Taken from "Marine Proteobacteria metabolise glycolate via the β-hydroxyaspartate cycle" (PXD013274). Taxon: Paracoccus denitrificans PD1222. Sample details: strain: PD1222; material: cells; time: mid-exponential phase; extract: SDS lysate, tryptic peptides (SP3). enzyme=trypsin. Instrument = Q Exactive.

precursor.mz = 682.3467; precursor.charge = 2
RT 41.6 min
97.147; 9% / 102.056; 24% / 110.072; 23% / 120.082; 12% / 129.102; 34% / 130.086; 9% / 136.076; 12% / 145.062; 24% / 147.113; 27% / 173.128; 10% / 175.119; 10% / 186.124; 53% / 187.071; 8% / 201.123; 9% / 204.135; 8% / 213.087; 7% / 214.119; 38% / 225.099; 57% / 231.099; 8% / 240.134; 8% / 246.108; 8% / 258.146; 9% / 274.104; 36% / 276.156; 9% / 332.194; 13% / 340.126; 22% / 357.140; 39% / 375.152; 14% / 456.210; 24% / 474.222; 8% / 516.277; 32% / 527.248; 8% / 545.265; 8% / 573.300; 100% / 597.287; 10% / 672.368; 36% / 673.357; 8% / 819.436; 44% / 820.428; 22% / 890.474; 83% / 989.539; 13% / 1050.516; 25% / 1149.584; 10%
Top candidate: SGETVAFVGPSGAGK
Confidence: confident, 99%
Formula: C59H94N16O21; Calculated mass: 1362.6779 Da; Matched intensity: 72%; Backbone bonds with an ion: 11 of 14; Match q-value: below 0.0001; Source protein: ABC transporter related protein (Pden_4200, A1B9S0); Residues: 358-372; Measured neutral mass: 1362.679 Da; Order not fixed by the main ion series: S1-G2, P10-S11, G12-A13
Labelled peaks:
y1 +K: 147.113
y2 +G: 204.135
y4 +GA: 332.194
y6 +PS: 516.277
y7 +G: 573.300
y8 +V: 672.368
y9 +F: 819.436
y10 +A: 890.474
y11 +V: 989.539
b2 +SG: 145.062
b3 +E: 274.104
b4 +T: 375.152
b5 +V: 474.222
y1-18: 129.102
y1-17: 130.086
y2-18: 186.124
y3-17: 258.146
b4-18: 357.140
b5-18: 456.210
b6-18: 527.248
a3: 246.108
internal TV-28: 173.128
internal GE: 187.071
internal TV: 201.123
internal ET-18: 213.087
internal ET: 231.099
imm(E): 102.056
imm(F): 120.082